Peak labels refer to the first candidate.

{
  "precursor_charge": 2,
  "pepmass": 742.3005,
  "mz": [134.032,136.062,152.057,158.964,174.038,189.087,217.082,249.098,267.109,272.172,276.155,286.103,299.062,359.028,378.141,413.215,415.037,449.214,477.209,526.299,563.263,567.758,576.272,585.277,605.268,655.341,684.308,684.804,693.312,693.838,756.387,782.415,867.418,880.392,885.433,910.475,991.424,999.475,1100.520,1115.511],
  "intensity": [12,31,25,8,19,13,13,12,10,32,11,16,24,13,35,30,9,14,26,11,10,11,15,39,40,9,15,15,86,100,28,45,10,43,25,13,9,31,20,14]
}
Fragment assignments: 276.155 = y2 +EK, 413.215 = y3 +H, 526.299 = y4 +I, 655.341 = y5 +E, 756.387 = y6 +T, 885.433 = y7 +E, 999.475 = y8 +N, 1100.520 = y9 +T, 217.082 = b2 +SE, 867.418 = y7-18, 585.277 = y10-98^2, 286.103 = b3-98, 189.087 = a2, 693.312 = precursor-98^2
Assignment: SES[Phospho]TNETEIHEK
Chance of being right: 98%
Next best: none
Molecular formula: C56H91N16O29P
Calculated monoisotopic mass: 1482.5875 Da
Backbone bonds with an ion: 9 of 11
Order taken from the database: S1-E2, E11-K12

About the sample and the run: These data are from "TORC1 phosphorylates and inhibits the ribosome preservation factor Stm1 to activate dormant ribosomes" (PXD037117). The study's record names Saccharomyces cerevisiae and Homo sapiens. Conditions of this sample: extract: phosphopeptides (Fe(III)-IMAC enrichment). Measurements were performed with Orbitrap Fusion Lumos as the instrument.